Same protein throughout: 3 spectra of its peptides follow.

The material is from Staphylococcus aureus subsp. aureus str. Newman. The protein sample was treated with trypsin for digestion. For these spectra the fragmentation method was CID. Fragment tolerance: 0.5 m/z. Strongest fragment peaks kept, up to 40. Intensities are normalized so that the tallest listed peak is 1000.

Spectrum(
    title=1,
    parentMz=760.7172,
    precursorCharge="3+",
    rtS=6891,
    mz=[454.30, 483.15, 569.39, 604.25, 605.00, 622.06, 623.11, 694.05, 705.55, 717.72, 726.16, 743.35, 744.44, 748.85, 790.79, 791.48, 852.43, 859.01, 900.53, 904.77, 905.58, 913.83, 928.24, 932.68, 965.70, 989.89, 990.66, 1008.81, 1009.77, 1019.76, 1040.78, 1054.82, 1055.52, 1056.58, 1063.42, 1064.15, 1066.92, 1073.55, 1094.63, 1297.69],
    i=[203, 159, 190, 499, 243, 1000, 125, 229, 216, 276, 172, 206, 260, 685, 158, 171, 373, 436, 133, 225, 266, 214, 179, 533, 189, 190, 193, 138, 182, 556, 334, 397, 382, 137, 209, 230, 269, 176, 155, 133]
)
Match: EATDFK[Label:13C(6)15N(2)]EEDIELFK[Label:13C(6)15N(2)]DIADK[Label:13C(6)15N(2)]
Match confidence: firm, 99%
Annotation: {"y4": 454.30, "y5": 569.39, "y6": 705.55, "y7": 852.43, "y8": 965.70, "y9": 1094.63, "y10++": 604.25, "y13++": 790.79, "y14++": 859.01, "y15++": 932.68, "y15+++": 622.06, "y16++": 989.89, "y17++": 1040.78, "b9": 1073.55, "b15++": 913.83, "b18++": 1063.42, "b18-H2O++": 1054.82}

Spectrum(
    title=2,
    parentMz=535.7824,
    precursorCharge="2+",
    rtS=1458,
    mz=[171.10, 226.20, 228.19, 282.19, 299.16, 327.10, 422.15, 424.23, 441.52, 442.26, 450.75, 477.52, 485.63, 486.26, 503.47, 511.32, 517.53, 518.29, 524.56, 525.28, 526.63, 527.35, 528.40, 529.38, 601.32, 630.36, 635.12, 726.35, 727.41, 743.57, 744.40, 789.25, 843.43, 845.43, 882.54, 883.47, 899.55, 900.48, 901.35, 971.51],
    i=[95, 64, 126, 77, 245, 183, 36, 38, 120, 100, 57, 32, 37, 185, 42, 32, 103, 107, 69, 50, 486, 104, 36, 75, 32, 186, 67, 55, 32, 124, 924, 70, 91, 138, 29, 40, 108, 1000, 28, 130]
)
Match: VAGVNTSTDAK[Label:13C(6)15N(2)]
Match confidence: firm, 99%
Annotation: {"y2": 226.20, "y4": 442.26, "y5": 529.38, "y6": 630.36, "y7": 744.40, "y8": 843.43, "y9": 900.48, "y9++": 450.75, "y10": 971.51, "y10++": 486.26, "b2": 171.10, "b3": 228.19, "b4": 327.10, "b9": 845.43, "y5-H2O": 511.32, "y7-H2O": 726.35, "y9-H2O": 882.54, "y9-NH3": 883.47, "b6-NH3": 525.28, "a4": 299.16, "a7": 601.32, "precursor-H2O++": 526.63, "y9 isotope": 901.35}

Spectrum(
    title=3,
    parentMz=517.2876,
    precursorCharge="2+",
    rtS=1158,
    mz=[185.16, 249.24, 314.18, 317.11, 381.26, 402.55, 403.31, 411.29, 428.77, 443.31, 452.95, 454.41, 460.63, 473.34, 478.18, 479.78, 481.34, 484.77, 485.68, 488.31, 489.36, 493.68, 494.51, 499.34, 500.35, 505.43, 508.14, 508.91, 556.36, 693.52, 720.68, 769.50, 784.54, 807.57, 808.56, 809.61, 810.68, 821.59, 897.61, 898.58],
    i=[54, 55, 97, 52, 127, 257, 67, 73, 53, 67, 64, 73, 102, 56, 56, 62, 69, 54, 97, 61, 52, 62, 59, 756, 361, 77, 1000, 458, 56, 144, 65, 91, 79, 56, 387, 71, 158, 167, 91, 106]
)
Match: IVQHLEER[Label:13C(6)15N(4)]
Match confidence: firm, 99%
Annotation: {"y2": 314.18, "y3": 443.31, "y4": 556.36, "y5": 693.52, "y6": 821.59, "y6++": 411.29, "b6": 720.68, "y6-H2O++": 402.55, "precursor-H2O++": 508.14}

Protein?
Uncharacterized protein SAV0385 (SAV0385, P60854).

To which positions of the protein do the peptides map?
IVQHLEER (20-27), EATDFKEEDIELFKDIADK (40-58), VAGVNTSTDAK (194-204).

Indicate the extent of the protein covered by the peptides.
The covered part amounts to 38 of 318 residues (12%).